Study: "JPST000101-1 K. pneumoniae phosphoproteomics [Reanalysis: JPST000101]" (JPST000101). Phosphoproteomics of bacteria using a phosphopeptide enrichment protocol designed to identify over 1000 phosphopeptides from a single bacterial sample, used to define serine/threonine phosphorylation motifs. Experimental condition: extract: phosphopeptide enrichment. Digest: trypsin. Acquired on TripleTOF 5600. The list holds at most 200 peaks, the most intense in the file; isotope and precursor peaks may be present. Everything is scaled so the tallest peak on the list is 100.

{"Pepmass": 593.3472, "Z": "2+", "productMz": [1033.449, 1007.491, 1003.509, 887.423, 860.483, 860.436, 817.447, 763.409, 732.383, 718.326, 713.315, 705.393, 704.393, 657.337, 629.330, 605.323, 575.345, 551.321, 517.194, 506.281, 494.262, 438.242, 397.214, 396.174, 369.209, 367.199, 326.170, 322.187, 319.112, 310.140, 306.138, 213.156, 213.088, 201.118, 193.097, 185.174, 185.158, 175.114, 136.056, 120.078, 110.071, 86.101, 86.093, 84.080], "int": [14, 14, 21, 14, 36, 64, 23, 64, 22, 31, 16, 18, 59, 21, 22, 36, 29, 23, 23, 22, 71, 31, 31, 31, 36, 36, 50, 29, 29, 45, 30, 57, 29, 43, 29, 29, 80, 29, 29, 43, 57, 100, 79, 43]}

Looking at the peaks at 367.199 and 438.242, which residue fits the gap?
The interval measures 71.043 and matches alanine (A), residue mass 71.037.

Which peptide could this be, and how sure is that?
LVIPPDLAYGK (very strong)

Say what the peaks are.
367.199 -> y3, 438.242 -> y4, 551.321 -> y5, 763.409 -> y7, 860.436 -> y8, 213.156 -> b2, 84.080 -> imm. K-NH3

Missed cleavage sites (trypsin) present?
Missed sites: 0.